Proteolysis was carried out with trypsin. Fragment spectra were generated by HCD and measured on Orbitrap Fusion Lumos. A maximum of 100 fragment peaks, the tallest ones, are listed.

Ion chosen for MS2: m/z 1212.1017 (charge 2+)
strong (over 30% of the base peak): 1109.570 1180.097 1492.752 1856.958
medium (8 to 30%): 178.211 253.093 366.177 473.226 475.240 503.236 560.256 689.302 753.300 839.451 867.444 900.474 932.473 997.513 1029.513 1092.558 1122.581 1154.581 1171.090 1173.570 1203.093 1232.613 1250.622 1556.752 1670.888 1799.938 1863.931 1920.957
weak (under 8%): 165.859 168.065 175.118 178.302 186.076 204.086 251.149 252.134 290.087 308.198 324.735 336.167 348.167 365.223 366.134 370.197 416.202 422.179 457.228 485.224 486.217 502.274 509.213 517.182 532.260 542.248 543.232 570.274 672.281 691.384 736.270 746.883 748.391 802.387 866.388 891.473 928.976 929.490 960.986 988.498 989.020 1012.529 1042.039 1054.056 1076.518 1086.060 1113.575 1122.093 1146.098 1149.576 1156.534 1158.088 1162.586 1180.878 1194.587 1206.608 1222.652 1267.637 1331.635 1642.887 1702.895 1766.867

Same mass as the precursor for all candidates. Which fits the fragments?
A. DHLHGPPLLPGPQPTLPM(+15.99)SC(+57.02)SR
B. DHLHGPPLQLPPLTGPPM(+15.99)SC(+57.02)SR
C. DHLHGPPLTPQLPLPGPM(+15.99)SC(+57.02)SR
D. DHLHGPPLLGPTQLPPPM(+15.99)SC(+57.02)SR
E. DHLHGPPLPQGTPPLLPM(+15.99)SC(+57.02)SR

E. How many b and y ions match? 20 for A, 19 for B, 19 for C, 19 for D and 26 for E.

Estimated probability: 0.99
Fragment annotation: 175.118: y1 | 251.149: internal HL | 252.134: internal GPP | 253.093: b2 | 308.198: internal PPL | 348.167: b3-H2O | 366.177: b3 | 422.179: y3 | 475.240: a4 | 485.224: b4-H2O | 503.236: b4 | 509.213: y4 | 532.260: a5 | 542.248: b5-H2O | 560.256: b5 | 689.302: y6-CH4SO | 736.270: y6-NH3 | 753.300: y6 | 802.387: y7-CH4SO | 839.451: a8 | 866.388: y7 | 867.444: b8 | 900.474: y17-CH4SO^2+ | 932.473: y17^2+ | 960.986: y18^2+ | 997.513: y19-CH4SO^2+ | 1029.513: y19^2+ | 1054.056: y20-CH4SO^2+ | 1076.518: y9 | 1086.060: y20^2+ | 1092.558: b10 | 1109.570: y10-CH4SO | 1122.581: y21-CH4SO^2+ | 1149.576: b11 | 1154.581: y21^2+ | 1156.534: y10-NH3 | 1173.570: y10 | 1180.097: parent-CH4SO^2+ | 1203.093: parent-H2O^2+ | 1232.613: b12-H2O | 1250.622: b12 | 1267.637: y12-CH4SO | 1331.635: y12 | 1492.752: y14-CH4SO | 1556.752: y14 | 1670.888: b16 | 1702.895: y16-CH4SO | 1766.867: y16 | 1799.938: y17-CH4SO | 1856.958: y18-CH4SO | 1863.931: y17 | 1920.957: y18